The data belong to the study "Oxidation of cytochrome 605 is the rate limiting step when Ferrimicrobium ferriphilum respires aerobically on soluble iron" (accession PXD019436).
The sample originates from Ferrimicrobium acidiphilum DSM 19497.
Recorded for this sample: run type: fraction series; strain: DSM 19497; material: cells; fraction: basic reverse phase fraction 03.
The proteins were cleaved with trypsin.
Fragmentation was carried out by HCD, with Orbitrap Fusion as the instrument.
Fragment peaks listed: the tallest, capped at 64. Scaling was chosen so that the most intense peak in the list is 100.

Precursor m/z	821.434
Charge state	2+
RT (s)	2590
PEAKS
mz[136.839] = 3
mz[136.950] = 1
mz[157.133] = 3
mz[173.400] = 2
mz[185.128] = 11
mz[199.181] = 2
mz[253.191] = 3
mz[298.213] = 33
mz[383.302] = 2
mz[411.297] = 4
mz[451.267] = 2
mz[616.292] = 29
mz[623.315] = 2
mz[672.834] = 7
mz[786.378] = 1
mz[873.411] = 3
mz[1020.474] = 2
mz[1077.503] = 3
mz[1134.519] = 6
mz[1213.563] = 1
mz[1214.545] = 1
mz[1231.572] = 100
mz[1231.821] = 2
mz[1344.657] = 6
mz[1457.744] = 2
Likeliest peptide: AIIIPGGFSYGDYLR, probability 0.99
Theoretical neutral mass: 1640.8562 Da | Bond coverage: 10 of 14 | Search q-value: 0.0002 | Taxon: Ferrimicrobium acidiphilum
Labelled peaks: 157.133 (a2), 185.128 (b2), 298.213 (b3), 383.302 (a4), 411.297 (b4), 451.267 (y3), 616.292 (y11++), 623.315 (y5), 672.834 (y12++), 786.378 (y6), 873.411 (y7), 1020.474 (y8), 1077.503 (y9), 1134.519 (y10), 1213.563 (y11-H2O), 1214.545 (y11-NH3), 1231.572 (y11), 1344.657 (y12), 1457.744 (y13)